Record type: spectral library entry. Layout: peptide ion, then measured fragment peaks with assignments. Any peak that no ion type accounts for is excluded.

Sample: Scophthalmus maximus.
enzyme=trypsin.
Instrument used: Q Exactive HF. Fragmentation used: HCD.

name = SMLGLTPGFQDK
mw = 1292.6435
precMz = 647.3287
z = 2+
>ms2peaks
120.0807 [12%] (immonium F)
129.1022 [8%] (y1-H2O)
130.0868 [3%] (y1-NH3)
143.1183 [3%] (internal LG-CO)
147.1123 [7%] (y1)
171.1130 [6%] (internal LG)
187.1455 [2%] (internal LT-CO)
191.0848 [42%] (a2)
197.1295 [3%] (internal LT-H2O)
215.1385 [5%] (internal LT)
219.0797 [50%] (b2)
262.1397 [3%] (y2)
272.1598 [5%] (internal GLT)
284.1986 [4%] (internal LGL)
302.1541 [4%] (internal MLG)
314.1544 [3%] (b3-H2O)
332.1644 [8%] (b3)
346.1764 [4%] (y6 2+)
371.1729 [5%] (b4-H2O)
372.1841 [4%] (y3-H2O)
373.1763 [4%] (y3-NH3)
389.1838 [9%] (b4)
390.1975 [5%] (y3)
403.1994 [2%] (internal TPGF)
430.2062 [5%] (internal PGFQ)
484.2622 [2%] (b5-H2O)
502.2690 [3%] (b5)
529.2915 [4%] (y10-H2O 2+)
537.2680 [4%] (y4)
545.2318 [9%] (internal PGFQD)
585.3099 [3%] (b6-H2O)
594.2833 [7%] (y5)
691.3407 [100%] (y6)
792.3882 [50%] (y7)
887.4691 [3%] (y8-H2O)
905.4714 [11%] (y8)
944.4888 [4%] (y9-H2O)
962.4941 [54%] (y9)
1075.5793 [22%] (y10)
Match probability: 99%

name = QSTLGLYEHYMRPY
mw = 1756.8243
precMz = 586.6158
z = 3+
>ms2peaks
110.0714 [34%] (immonium H)
136.0757 [43%] (immonium Y)
143.1178 [9%] (internal LG-CO)
171.1131 [7%] (internal LG)
187.1442 [18%] (internal TL-CO)
188.1043 [4%] (a2)
198.0880 [10%] (b2-H2O)
199.0709 [7%] (b2-NH3)
215.1381 [5%] (internal TL)
216.0985 [9%] (b2)
267.1089 [4%] (internal EH)
279.1341 [19%] (y2)
299.1369 [6%] (b3-H2O)
334.1745 [4%] (internal GLY)
433.7028 [32%] (y6 2+)
435.2358 [10%] (y3)
469.2405 [8%] (b5-H2O)
470.2239 [4%] (b5-NH3)
489.2176 [5%] (y7-H2O 2+)
498.2274 [8%] (y7 2+)
506.2468 [10%] (b9-H2O 2+)
566.2776 [28%] (y4)
579.7573 [32%] (y8 2+)
580.6116 [74%] (parent-H2O 3+)
582.3193 [13%] (b6-H2O)
636.2983 [16%] (y9 2+)
664.8077 [100%] (y10 2+)
721.3491 [29%] (y11 2+)
729.3403 [46%] (y5)
745.3875 [7%] (b7-H2O)
771.8724 [16%] (y12 2+)
815.3972 [11%] (y13 2+)
866.3991 [35%] (y6)
874.4368 [14%] (b8-H2O)
995.4478 [22%] (y7)
1158.4989 [19%] (y8)
1328.6239 [7%] (y10)
Match probability: 99%

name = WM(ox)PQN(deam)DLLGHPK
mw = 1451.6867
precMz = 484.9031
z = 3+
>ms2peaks
110.0712 [41%] (immonium H)
129.1024 [32%] (y1-H2O)
130.0863 [11%] (y1-NH3)
147.1128 [26%] (y1)
159.0917 [60%] (immonium W)
191.1182 [17%] (y3 2+)
226.1557 [12%] (y2-H2O)
244.1655 [100%] (y2)
276.1688 [16%] (y5 2+)
308.1718 [24%] (internal LGH)
334.1227 [37%] (b2)
341.1469 [7%] (internal PQN(deam))
381.2273 [8%] (y3)
438.2460 [77%] (y4)
456.1726 [74%] (internal PQN(deam)D)
551.3323 [73%] (y5)
559.2340 [10%] (b4)
560.2934 [50%] (y10 2+)
569.2599 [11%] (internal PQN(deam)DL)
664.4168 [22%] (y6)
779.4481 [9%] (y7)
789.2908 [19%] (b6)
838.3749 [9%] (b7-CH4SO)
894.4677 [34%] (y8)
902.3796 [10%] (b7)
1005.5148 [10%] (y9-NH3)
1022.5333 [8%] (y9)
Match probability: 98%

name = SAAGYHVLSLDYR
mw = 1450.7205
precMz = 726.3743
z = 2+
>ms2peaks
110.0713 [19%] (immonium H)
129.1124 [3%] (immonium R)
131.0813 [5%] (a2)
136.0755 [13%] (immonium Y)
141.0657 [3%] (b2-H2O)
158.0921 [5%] (y1-NH3)
159.0760 [8%] (b2)
175.1187 [13%] (y1)
209.1400 [4%] (internal HV-CO)
230.1121 [4%] (b3)
237.1349 [6%] (internal HV)
269.1240 [3%] (b4-H2O)
287.1343 [8%] (b4)
338.1822 [100%] (y2)
358.1520 [3%] (internal GYH)
422.2038 [8%] (a5)
432.1884 [4%] (b5-H2O)
450.1986 [4%] (b5)
453.2087 [4%] (y3)
457.2173 [4%] (internal GYHV)
501.7744 [23%] (y8 2+)
559.2631 [9%] (a6)
566.2878 [3%] (y4)
583.2990 [3%] (y9 2+)
587.2564 [26%] (b6)
611.8127 [10%] (y10 2+)
647.3369 [17%] (y11 2+)
653.3272 [20%] (y5)
658.3300 [6%] (a7)
686.3284 [21%] (b7)
717.3583 [9%] (parent-H2O 2+)
766.4087 [45%] (y6)
799.4127 [12%] (b8)
865.4791 [38%] (y7)
886.4351 [6%] (b9)
981.5018 [5%] (b10-H2O)
1002.5394 [35%] (y8)
1114.5511 [36%] (b11)
1165.5957 [4%] (y9)
1293.6475 [4%] (y11)
Match probability: 90%